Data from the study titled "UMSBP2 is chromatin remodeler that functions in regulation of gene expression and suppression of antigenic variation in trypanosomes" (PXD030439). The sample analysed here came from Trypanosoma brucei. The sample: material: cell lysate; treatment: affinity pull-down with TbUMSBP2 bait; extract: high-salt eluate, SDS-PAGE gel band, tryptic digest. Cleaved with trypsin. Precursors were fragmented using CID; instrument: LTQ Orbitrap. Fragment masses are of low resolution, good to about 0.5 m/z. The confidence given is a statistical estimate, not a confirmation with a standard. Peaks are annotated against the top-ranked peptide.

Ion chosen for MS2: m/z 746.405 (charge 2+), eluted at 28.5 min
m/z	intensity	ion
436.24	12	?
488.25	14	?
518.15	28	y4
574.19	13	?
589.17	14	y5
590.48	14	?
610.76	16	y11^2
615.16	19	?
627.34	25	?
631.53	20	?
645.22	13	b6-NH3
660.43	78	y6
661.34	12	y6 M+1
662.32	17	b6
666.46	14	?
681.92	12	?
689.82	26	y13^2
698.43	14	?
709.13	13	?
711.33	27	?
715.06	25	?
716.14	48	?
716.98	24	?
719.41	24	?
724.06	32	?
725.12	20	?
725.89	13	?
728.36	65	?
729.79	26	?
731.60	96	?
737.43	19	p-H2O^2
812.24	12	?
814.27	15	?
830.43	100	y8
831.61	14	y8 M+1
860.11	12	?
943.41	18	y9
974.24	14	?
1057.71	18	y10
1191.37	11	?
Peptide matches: {"IGTYNLAVAAAYHK": 0.99}
Modifications: none | Theoretical neutral mass: 1490.7882 Da | Bond coverage: 8 of 13 | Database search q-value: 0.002 | Source protein: Methylthioribose-1-phosphate isomerase (Tb11.01.2780, Q383H9) | Residues: 267-280 | Protein's organism: Trypanosoma brucei | Neutral mass: 1490.795 Da | Order taken from the database: G2-T3, A7-V8, A11-K14